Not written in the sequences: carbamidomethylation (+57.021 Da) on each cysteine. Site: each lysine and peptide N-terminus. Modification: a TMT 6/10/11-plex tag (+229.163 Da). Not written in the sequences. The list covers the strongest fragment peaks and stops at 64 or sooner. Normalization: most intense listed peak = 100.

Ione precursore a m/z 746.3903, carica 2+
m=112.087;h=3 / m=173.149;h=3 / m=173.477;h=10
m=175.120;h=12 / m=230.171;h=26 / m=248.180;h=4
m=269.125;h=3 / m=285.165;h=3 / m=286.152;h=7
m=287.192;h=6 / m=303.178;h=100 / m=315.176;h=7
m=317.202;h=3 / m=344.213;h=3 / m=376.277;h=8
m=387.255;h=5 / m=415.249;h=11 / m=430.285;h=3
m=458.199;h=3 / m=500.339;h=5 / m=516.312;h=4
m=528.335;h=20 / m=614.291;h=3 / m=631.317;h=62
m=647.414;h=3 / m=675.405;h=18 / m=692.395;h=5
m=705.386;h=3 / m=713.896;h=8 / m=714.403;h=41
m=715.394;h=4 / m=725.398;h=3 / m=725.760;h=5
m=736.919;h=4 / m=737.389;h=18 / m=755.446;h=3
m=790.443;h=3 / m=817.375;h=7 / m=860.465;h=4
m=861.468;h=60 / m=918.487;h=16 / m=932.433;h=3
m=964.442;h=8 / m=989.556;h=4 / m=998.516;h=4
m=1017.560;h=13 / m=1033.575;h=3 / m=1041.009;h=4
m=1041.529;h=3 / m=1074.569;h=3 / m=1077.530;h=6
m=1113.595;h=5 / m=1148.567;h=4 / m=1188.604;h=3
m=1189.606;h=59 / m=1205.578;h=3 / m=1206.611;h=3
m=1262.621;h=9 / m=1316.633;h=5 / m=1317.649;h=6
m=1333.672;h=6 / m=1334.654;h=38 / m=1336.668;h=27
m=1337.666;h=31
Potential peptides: {"GGALFADGVGDQR": "secure"}
Elemental formula: C61[13C]4H103N18[15N]O21
Explained intensity: 64%
Precursor neutral mass: 1490.766 Da
Residues the ladder does not order: A6-D7
Labelled peaks: 175.12 = y1; 303.18 = y2; 631.32 = y6; 817.38 = y8; 964.44 = y9; 1077.53 = y10; 1148.57 = y11; 1205.58 = y12; 287.19 = b1; 344.21 = b2; 415.25 = b3; 528.34 = b4; 675.41 = b5; 861.47 = b7; 918.49 = b8; 1017.56 = b9; 1074.57 = b10; 1189.61 = b11; 1317.65 = b12; 285.17 = y2-H2O; 286.15 = y2-NH3; 458.20 = y4-NH3; 614.29 = y6-NH3; 387.26 = a3; 500.34 = a4; 989.56 = a9; 737.39 = p-H2O++; 112.09 = imm(R-NH3); 230.17 = intact tag

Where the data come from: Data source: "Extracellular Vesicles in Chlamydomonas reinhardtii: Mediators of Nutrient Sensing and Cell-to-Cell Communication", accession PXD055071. The sample derives from Chlamydomonas reinhardtii. Experimental condition: material: extracellular vesicles from culture medium. The proteins were cleaved with trypsin. Acquired on Orbitrap Fusion with HCD.